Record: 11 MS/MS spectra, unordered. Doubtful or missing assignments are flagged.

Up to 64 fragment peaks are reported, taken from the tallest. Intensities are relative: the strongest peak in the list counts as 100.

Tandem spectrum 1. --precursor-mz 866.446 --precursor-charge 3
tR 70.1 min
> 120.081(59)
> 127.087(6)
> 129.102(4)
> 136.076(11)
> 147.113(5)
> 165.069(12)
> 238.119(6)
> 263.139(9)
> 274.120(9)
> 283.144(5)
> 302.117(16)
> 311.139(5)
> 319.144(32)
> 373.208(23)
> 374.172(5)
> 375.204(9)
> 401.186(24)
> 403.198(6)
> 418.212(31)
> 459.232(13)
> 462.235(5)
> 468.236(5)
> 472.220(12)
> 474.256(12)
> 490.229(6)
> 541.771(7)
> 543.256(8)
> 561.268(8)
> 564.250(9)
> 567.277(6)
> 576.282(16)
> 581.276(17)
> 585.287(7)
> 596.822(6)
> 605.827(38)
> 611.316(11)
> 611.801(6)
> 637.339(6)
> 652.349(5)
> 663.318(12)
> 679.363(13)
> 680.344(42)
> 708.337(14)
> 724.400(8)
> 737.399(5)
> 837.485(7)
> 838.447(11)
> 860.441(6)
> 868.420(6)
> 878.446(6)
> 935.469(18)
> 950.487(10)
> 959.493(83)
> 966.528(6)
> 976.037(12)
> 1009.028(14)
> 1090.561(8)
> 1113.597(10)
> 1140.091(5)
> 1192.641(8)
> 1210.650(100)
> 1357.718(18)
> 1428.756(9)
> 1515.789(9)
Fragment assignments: 147.113 [y1]; 373.208 [y3]; 474.256 [y4]; 611.316 [y5]; 724.400 [y6]; 837.485 [y7]; 966.528 [y8]; 1113.597 [y9]; 1210.650 [y10]; 605.827 [y10^2+]; 1357.718 [y11]; 679.363 [y11^2+]; 1428.756 [y12]; 1515.789 [y13]; 860.441 [y15^2+]; 959.493 [y17^2+]; 1009.028 [y18^2+]; 1090.561 [y19^2+]; 1140.091 [y20^2+]; 319.144 [b2]; 418.212 [b3]; 581.276 [b4]; 680.344 [b5]; 878.446 [b7]; 935.469 [b8]; 468.236 [b8^2+]; 541.771 [b9^2+]; 585.287 [b10^2+]; 129.102 [y1-18]; 1192.641 [y10-18]; 596.822 [y10-18^2+]; 950.487 [y17-18^2+]; 302.117 [b2-17]; 401.186 [b3-17]; 564.250 [b4-17]; 663.318 [b5-17]; 459.232 [b8-18^2+]; 576.282 [b10-18^2+]; 611.801 [b11-18^2+]; 652.349 [a5]; 263.139 [int(VY)]; 374.172 [int(PFE)]; 403.198 [int(PTGF)]; 490.229 [int(PTGFS)]; 561.268 [int(PTGFSA)]; 737.399 [int(PFELLH)]; 120.081 [imm(F)]; 136.076 [imm(Y)]
Possible identities:
1. [+43.0058]-M[+15.9949]KVYVPTGFSAFPFELLHTPEK: 0.99

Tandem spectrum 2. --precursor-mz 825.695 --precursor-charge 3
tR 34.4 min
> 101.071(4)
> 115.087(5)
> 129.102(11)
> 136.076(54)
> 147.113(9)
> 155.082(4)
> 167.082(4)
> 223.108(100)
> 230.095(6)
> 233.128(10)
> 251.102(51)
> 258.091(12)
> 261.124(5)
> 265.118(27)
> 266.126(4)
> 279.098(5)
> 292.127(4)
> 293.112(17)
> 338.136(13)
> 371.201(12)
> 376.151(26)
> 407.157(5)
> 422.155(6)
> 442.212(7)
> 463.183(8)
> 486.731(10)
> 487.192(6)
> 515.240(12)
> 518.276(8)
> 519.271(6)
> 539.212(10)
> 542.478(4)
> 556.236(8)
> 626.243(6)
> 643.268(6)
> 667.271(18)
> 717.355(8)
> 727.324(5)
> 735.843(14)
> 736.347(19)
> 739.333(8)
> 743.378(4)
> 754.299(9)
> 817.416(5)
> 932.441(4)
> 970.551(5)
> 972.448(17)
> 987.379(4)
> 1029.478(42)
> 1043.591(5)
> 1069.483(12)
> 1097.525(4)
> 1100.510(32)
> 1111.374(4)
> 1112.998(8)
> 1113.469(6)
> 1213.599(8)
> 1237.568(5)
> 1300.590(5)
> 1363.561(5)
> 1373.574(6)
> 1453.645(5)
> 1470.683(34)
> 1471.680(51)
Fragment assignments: 147.113 [y1]; 371.201 [y3]; 518.276 [y4]; 972.448 [y8]; 486.731 [y8^2+]; 1029.478 [y9]; 515.240 [y9^2+]; 1100.510 [y10]; 1213.599 [y11]; 1470.683 [y13]; 735.843 [y13^2+]; 251.102 [b2]; 338.136 [b3]; 129.102 [y1-18]; 1453.645 [y13-17]; 727.324 [y13-17^2+]; 987.379 [b8-17]; 223.108 [a2]; 155.082 [int(GP)]; 230.095 [int(PC[+57.0215]-28)]; 233.128 [int(PY-28)]; 258.091 [int(PC[+57.0215])]; 261.124 [int(PY)]; 279.098 [int(YD)]; 292.127 [int(YQ)]; 376.151 [int(PYD)]; 407.157 [int(DYQ)]; 442.212 [int(PC[+57.0215]LA)]; 463.183 [int(SPYD)]; 487.192 [int(DFHS)]; 539.212 [int(PYDY)]; 667.271 [int(PYDYQ)]; 101.071 [imm(Q)]; 136.076 [imm(Y)]; 736.347 [y13^2+ 13C]; 1471.680 [y13 13C]
Possible identities:
1. SYSPYDYQPC[+57.0215]LAGPNQDFHSK selected as M+1: 0.80
2. SYSPYDYQ[+0.9840]PC[+57.0215]LAGPNQDFHSK: 0.10
The 1 Da shift has two readings: isotope or deamidation.

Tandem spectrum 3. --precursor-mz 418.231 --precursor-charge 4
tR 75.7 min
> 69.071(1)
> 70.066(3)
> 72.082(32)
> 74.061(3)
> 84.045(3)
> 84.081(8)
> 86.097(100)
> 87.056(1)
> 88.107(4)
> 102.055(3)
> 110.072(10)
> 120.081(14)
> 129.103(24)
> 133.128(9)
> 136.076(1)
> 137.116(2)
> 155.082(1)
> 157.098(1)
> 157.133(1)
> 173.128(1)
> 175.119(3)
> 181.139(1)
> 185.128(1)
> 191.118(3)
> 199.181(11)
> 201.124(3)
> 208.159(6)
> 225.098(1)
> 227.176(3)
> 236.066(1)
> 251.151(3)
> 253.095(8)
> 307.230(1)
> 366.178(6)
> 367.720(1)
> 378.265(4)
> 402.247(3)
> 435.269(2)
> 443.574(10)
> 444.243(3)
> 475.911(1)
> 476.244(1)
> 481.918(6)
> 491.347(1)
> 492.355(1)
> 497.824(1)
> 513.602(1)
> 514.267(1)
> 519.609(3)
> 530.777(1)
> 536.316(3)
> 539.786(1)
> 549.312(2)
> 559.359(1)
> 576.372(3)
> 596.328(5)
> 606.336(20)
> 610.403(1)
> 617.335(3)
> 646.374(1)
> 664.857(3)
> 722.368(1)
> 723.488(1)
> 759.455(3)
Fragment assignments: 175.119 [y1]; 402.247 [y3]; 549.312 [y4]; 606.336 [y5]; 367.720 [y6^2+]; 539.786 [y9^2+]; 596.328 [y10^2+]; 664.857 [y11^2+]; 443.574 [y11^3+]; 722.368 [y12^2+]; 481.918 [y12^3+]; 519.609 [y13^3+]; 227.176 [b2]; 530.777 [y9-18^2+]; 199.181 [a2]; 225.098 [int(DH-28)]; 251.151 [int(HL)]; 253.095 [int(DH)]; 366.178 [int(IDH)]; 74.061 [imm(T)]; 84.045 [imm(E-18)]; 84.081 [imm(K-17)]; 86.097 [imm(L/I)]; 87.056 [imm(N)]; 102.055 [imm(E)]; 110.072 [imm(H)]; 120.081 [imm(F)]
Possible identities:
1. LIDHLENTKGFNLR: 0.99

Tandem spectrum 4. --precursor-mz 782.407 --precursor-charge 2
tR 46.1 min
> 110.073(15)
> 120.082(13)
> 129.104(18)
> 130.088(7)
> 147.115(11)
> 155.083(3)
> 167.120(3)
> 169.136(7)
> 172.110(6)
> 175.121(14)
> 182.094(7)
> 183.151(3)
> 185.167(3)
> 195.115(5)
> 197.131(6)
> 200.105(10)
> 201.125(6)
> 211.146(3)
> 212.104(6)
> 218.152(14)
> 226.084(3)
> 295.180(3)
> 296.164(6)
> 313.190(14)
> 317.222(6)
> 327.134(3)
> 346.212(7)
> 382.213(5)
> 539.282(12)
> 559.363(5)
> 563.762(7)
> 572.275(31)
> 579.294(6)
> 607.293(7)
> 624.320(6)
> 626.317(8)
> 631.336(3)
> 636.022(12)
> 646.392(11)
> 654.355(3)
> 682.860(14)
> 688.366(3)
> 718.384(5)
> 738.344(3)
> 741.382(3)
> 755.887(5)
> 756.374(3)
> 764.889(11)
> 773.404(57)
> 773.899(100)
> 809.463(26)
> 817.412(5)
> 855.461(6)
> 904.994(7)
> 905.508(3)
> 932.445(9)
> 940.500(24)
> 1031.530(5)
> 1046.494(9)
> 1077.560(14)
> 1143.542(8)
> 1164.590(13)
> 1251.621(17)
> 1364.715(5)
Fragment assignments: 175.121 [y1]; 559.363 [y5]; 646.392 [y6]; 809.463 [y7]; 940.500 [y8]; 1077.560 [y9]; 539.282 [y9^2+]; 1164.590 [y10]; 1251.621 [y11]; 626.317 [y11^2+]; 1364.715 [y12]; 682.860 [y12^2+]; 718.384 [y13^2+]; 200.105 [b2]; 313.190 [b3]; 624.320 [b6]; 182.094 [b2-18]; 295.180 [b3-18]; 296.164 [b3-17]; 382.213 [b4-18]; 607.293 [b6-17]; 172.110 [a2]; 773.404 [prec-18^2+]; 773.899 [prec-17^2+]; 201.125 [int(LS)]; 110.073 [imm(H)]
Possible identities:
1. QALSSHMYSASLLR: 0.99

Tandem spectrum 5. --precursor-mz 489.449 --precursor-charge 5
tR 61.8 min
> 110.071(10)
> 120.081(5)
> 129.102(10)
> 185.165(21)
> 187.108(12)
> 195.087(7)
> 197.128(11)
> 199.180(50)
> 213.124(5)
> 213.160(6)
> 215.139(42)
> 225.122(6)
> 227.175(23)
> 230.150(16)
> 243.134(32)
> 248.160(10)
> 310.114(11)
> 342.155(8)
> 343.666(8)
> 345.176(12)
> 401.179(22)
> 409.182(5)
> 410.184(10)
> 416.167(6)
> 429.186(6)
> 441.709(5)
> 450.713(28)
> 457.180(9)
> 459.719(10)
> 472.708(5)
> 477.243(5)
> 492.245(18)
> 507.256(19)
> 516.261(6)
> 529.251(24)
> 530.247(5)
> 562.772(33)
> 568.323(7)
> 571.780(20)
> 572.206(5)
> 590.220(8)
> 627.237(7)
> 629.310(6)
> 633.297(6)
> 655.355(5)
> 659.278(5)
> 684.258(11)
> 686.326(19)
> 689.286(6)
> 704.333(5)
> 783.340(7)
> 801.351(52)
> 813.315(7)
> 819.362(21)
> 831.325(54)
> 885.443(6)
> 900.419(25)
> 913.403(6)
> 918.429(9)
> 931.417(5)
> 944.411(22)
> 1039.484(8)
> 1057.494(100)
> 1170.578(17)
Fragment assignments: 248.160 [y2]; 704.333 [y6]; 819.362 [y7]; 410.184 [y7^2+]; 918.429 [y8]; 459.719 [y8^2+]; 516.261 [y9^2+]; 227.175 [b2]; 568.323 [b5]; 655.355 [b6]; 885.443 [b8]; 1057.494 [b10]; 529.251 [b10^2+]; 1170.578 [b11]; 129.102 [y1-18]; 230.150 [y2-18]; 345.176 [y3-18]; 492.245 [y4-18]; 686.326 [y6-18]; 343.666 [y6-18^2+]; 801.351 [y7-18]; 401.179 [y7-18^2+]; 900.419 [y8-18]; 450.713 [y8-18^2+]; 507.256 [y9-18^2+]; 571.780 [y10-18^2+]; 1039.484 [b10-18]; 199.180 [a2]; 185.165 [int(LV-28)]; 195.087 [int(GH)]; 213.160 [int(LV)]; 215.139 [int(LE-28)]; 225.122 [int(LE-18)]; 243.134 [int(LE)]; 310.114 [int(DGH)]; 342.155 [int(FGH)]; 409.182 [int(VDGH)]; 429.186 [int(FGHS)]; 457.180 [int(DGHF)]; 110.071 [imm(H)]; 120.081 [imm(F)]
Possible identities:
1. LLFGHSTEGDILELVDGHFDTK: 0.99

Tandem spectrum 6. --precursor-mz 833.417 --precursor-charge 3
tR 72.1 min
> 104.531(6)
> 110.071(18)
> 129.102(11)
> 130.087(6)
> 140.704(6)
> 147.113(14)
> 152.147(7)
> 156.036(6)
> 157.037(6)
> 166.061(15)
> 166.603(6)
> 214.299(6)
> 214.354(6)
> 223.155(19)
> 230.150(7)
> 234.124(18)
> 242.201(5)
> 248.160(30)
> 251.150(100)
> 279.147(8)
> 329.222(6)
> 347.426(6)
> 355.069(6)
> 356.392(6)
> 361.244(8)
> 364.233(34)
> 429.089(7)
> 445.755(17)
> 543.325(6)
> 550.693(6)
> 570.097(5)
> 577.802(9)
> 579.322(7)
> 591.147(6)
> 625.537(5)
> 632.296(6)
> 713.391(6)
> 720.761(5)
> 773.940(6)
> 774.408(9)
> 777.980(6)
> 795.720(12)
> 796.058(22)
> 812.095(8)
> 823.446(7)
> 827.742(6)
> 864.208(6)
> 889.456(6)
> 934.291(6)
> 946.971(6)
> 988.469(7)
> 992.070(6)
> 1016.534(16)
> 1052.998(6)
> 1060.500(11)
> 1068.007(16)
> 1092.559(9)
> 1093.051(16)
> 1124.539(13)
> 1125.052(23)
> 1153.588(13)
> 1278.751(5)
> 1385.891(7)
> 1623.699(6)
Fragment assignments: 147.113 [y1]; 248.160 [y2]; 361.244 [y3]; 774.408 [y6]; 1016.534 [y8]; 1153.588 [y9]; 1068.007 [y18^2+]; 1124.539 [y19^2+]; 795.720 [y20^3+]; 251.150 [b2]; 364.233 [b3]; 579.322 [b5]; 129.102 [y1-18]; 130.087 [y1-17]; 230.150 [y2-18]; 1060.500 [b18-18^2+]; 223.155 [a2]; 827.742 [prec-17^3+]; 110.071 [imm(H)]; 796.058 [y20^3+ 13C]
Possible identities:
1. LHLSQFNSM[+15.9949]SALHEIYSYITK: 0.90

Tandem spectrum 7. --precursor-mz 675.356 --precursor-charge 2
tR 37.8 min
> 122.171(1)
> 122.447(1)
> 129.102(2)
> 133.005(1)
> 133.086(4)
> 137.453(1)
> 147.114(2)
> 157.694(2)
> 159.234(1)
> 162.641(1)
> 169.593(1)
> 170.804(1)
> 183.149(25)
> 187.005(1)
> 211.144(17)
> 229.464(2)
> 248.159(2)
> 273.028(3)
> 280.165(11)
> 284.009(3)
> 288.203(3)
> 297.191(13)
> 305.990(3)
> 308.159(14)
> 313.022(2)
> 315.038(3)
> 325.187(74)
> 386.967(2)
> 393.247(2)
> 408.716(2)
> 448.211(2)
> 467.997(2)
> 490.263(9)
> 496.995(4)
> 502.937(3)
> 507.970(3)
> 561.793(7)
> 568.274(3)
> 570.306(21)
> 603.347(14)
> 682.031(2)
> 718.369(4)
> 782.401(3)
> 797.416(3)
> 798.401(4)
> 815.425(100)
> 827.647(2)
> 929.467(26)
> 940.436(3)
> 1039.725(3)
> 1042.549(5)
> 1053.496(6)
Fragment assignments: 147.114 [y1]; 248.159 [y2]; 490.263 [y4]; 603.347 [y5]; 718.369 [y6]; 815.425 [y7]; 929.467 [y8]; 1042.549 [y9]; 570.306 [y10^2+]; 308.159 [b3]; 129.102 [y1-18]; 797.416 [y7-18]; 798.401 [y7-17]; 561.793 [y10-17^2+]; 280.165 [a3]; 183.149 [int(PL-28)]; 211.144 [int(PL)]; 325.187 [int(PLN)]; 568.274 [int(PDLNQ)]
Possible identities:
1. [-17.0265]-QVPLNPDLNQTK: 0.99

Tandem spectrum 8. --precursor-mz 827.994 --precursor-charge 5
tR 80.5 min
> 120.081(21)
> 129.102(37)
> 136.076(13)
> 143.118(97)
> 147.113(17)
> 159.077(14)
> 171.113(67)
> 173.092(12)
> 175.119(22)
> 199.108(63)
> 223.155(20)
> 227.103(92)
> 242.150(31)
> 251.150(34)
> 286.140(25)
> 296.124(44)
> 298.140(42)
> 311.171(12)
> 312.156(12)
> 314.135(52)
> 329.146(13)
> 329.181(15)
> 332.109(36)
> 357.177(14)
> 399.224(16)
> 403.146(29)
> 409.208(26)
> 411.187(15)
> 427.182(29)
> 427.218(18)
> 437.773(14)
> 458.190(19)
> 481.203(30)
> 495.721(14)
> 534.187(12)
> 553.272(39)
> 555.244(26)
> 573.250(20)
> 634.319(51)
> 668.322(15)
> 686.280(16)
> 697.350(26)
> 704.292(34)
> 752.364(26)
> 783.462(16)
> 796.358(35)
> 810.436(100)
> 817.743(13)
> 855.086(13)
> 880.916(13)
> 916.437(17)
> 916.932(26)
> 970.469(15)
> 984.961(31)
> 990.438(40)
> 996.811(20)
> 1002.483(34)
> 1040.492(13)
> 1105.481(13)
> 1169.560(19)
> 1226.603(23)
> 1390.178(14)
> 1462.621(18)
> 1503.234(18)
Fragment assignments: 175.119 [y1]; 553.272 [y4]; 796.358 [y6]; 990.438 [y8]; 495.721 [y8^2+]; 1462.621 [y12]; 880.916 [y15^2+]; 916.437 [y16^2+]; 984.961 [y17^2+]; 1169.560 [y20^2+]; 817.743 [y21^3+]; 1390.178 [y24^2+]; 1503.234 [y26^2+]; 1002.483 [y26^3+]; 171.113 [b2]; 242.150 [b3]; 329.181 [b4]; 573.250 [b6]; 704.292 [b7]; 311.171 [b4-18]; 555.244 [b6-18]; 686.280 [b7-18]; 143.118 [a2]; 286.140 [int(IDG)]; 296.124 [int(PES-18)]; 298.140 [int(PEA)]; 314.135 [int(PES)]; 329.146 [int(AEQ)]; 332.109 [int(SED)]; 403.146 [int(ASED)]; 427.182 [int(PEAE)]; 427.218 [int(PESL)]; 458.190 [int(EAEQ)]; 668.322 [int(PEAEQL)]; 136.076 [imm(Y)]; 916.932 [y16^2+ 13C]
Possible identities:
1. AVASEDMPESLPEAEQLLQQHAGIKDEIDGHQDSYQR selected as M+1: 0.90

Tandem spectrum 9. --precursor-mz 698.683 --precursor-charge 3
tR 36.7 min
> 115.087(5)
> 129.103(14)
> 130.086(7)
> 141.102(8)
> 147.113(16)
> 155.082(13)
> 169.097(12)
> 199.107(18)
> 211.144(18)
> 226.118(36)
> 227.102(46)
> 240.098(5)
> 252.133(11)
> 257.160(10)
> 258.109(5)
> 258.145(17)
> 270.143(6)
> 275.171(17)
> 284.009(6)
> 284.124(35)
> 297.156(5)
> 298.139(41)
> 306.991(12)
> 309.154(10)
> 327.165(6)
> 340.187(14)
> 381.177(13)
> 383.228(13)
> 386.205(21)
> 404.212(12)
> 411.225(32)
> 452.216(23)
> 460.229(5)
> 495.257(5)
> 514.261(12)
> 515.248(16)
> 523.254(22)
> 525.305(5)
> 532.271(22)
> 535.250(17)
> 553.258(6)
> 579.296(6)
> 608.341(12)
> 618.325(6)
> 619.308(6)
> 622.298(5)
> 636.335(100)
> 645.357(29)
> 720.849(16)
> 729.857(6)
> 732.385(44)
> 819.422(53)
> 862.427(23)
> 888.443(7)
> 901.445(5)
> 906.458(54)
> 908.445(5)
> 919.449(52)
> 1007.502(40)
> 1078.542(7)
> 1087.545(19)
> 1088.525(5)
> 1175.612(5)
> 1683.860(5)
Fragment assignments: 147.113 [y1]; 275.171 [y2]; 404.212 [y3]; 532.271 [y4]; 645.357 [y5]; 732.385 [y6]; 819.422 [y7]; 906.458 [y8]; 1007.502 [y9]; 1078.542 [y10]; 729.857 [y14^2+]; 211.144 [b2]; 340.187 [b3]; 411.225 [b4]; 636.335 [b6]; 862.427 [b8]; 919.449 [b9]; 1087.545 [b11]; 129.103 [y1-18]; 130.086 [y1-17]; 257.160 [y2-18]; 258.145 [y2-17]; 386.205 [y3-18]; 514.261 [y4-18]; 515.248 [y4-17]; 888.443 [y8-18]; 495.257 [y9-18^2+]; 579.296 [y11-18^2+]; 720.849 [y14-18^2+]; 618.325 [b6-18]; 619.308 [b6-17]; 901.445 [b9-18]; 383.228 [a4]; 608.341 [a6]; 141.102 [int(AP-28)]; 155.082 [int(GP)]; 169.097 [int(AP)]; 199.107 [int(PE-28)]; 226.118 [int(PQ)]; 227.102 [int(PE)]; 240.098 [int(QE-18)]; 252.133 [int(PAT-18)]; 258.109 [int(QE)]; 270.143 [int(PAT)]; 284.124 [int(PEG)]; 297.156 [int(APQ)]; 298.139 [int(PEA)]; 327.165 [int(GPAT)]; 381.177 [int(PEGP)]; 452.216 [int(PQPE)]; 523.254 [int(PEAPQ)]; 553.258 [int(PEGPAT)]
Possible identities:
1. LPEAPQPEGPATSSSLQEQK: 0.98

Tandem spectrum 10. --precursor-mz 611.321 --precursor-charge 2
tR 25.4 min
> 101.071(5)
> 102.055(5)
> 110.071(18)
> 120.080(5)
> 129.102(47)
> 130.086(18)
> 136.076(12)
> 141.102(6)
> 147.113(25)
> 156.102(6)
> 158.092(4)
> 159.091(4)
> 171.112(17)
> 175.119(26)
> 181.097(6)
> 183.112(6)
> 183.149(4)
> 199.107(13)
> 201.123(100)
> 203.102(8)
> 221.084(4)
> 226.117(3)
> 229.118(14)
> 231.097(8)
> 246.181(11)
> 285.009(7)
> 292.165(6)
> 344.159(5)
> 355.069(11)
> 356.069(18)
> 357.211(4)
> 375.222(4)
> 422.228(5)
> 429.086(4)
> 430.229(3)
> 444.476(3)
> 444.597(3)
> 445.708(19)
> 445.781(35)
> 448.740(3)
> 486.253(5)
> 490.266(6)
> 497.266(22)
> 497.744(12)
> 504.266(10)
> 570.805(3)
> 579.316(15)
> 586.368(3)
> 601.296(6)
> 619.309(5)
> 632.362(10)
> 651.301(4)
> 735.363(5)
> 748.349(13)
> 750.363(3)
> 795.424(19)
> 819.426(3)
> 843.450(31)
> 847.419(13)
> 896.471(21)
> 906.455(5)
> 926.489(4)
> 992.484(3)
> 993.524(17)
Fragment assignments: 147.113 [y1]; 246.181 [y2]; 375.222 [y3]; 504.266 [y4]; 632.362 [y5]; 795.424 [y6]; 896.471 [y7]; 448.740 [y7^2+]; 993.524 [y8]; 497.266 [y8^2+]; 229.118 [b2]; 847.419 [b7]; 129.102 [y1-18]; 130.086 [y1-17]; 357.211 [y3-18]; 486.253 [y4-18]; 201.123 [a2]; 819.426 [a7]; 171.112 [int(PT-28)]; 181.097 [int(PT-18)]; 199.107 [int(PT)]; 292.165 [int(YK)]; 490.266 [int(PTYK)]; 619.309 [int(PTYKE)]; 748.349 [int(PTYKEE)]; 102.055 [imm(E)]; 136.076 [imm(Y)]
Possible identities:
1. DIPTYKEEVK: 0.99

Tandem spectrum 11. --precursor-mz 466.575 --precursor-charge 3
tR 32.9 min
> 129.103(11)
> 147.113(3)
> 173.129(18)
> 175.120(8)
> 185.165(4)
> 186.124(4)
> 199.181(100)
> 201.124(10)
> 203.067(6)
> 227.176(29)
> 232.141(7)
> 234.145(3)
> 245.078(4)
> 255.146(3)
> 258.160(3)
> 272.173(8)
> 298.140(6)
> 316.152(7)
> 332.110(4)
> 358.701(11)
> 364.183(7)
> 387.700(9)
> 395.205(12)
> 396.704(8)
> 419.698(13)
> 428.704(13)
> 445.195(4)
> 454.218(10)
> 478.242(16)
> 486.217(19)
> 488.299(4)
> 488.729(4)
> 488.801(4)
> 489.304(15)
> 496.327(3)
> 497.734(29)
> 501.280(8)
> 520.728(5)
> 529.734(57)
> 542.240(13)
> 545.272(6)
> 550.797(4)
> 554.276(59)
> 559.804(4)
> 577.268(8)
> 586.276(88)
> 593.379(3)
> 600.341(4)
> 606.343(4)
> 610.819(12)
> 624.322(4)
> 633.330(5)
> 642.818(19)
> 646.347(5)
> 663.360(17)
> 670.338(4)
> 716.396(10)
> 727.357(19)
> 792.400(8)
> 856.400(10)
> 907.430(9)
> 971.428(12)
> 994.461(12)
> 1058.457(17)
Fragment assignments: 175.120 [y1]; 232.141 [y2]; 395.205 [y3]; 542.240 [y4]; 670.338 [y5]; 727.357 [y6]; 364.183 [y6^2+]; 856.400 [y7]; 428.704 [y7^2+]; 971.428 [y8]; 486.217 [y8^2+]; 1058.457 [y9]; 529.734 [y9^2+]; 586.276 [y10^2+]; 642.818 [y11^2+]; 227.176 [b2]; 478.242 [y4-64]; 663.360 [y6-64]; 792.400 [y7-64]; 396.704 [y7-64^2+]; 419.698 [y7-18^2+]; 907.430 [y8-64]; 454.218 [y8-64^2+]; 994.461 [y9-64]; 497.734 [y9-64^2+]; 520.728 [y9-18^2+]; 554.276 [y10-64^2+]; 577.268 [y10-18^2+]; 610.819 [y11-64^2+]; 199.181 [a2]; 173.129 [int(LS-28)]; 186.124 [int(GK)]; 201.124 [int(LS)]; 203.067 [int(SD)]; 245.078 [int(DE)]; 298.140 [int(LSD-18)]; 316.152 [int(LSD)]; 332.110 [int(SDE)]; 445.195 [int(LSDE)]
Possible identities:
1. IILSDEGKM[+15.9949]YGR: 0.99

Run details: The sample material stems from Homo sapiens. Digestion enzyme: trypsin. The technique used to fragment the peptides was HCD.